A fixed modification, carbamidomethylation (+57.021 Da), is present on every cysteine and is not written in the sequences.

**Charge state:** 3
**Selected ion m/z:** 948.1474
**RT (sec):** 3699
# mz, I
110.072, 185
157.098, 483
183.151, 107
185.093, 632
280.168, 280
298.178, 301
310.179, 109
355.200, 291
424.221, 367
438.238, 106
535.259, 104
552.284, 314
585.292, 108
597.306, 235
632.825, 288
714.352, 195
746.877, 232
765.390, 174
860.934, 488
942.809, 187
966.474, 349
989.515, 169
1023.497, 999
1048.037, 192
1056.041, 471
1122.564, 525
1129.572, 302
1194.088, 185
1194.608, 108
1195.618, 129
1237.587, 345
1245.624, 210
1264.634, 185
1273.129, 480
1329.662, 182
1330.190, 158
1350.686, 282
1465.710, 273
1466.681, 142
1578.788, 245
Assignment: SPLGTEFPLNHALDLDVGSNNVQNYK (0.99)
Mods: none | Elemental formula: C125H192N34O42 | Calculated mass: 2841.3933 Da | Precursor error: +9.5 ppm | Backbone bonds with an ion: 18 of 25 | Protein: Protocadherin beta-16 (PCDHB16, Q9NRJ7) | Protein's organism: Homo sapiens | Order not shown by the fragments: S1-P2, P8-H11, S19-N20, N21-V22, Y25-K26
Fragment annotation:
1023.497: y9
185.093: b2
1122.564: y10
860.934: b16^2
157.098: a2
1273.129: y23^2
1056.041: y19^2
424.221: y3
966.474: y8
1237.587: y11
552.284: y4
1129.572: y20^2
298.178: b3
355.200: b4
632.825: b12^2
1350.686: y12
280.168: b3-H2O
1465.710: y13
1578.788: y14
597.306: b11^2
746.877: b14^2
714.352: b7-H2O
1264.634: b12
110.072: imm H
1194.088: y21^2
1329.662: y24^2
765.390: y6
310.179: y2
585.292: b6
438.238: b5-H2O
535.259: y4-NH3

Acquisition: Sample species: Homo sapiens. Ion dissociation was performed by HCD.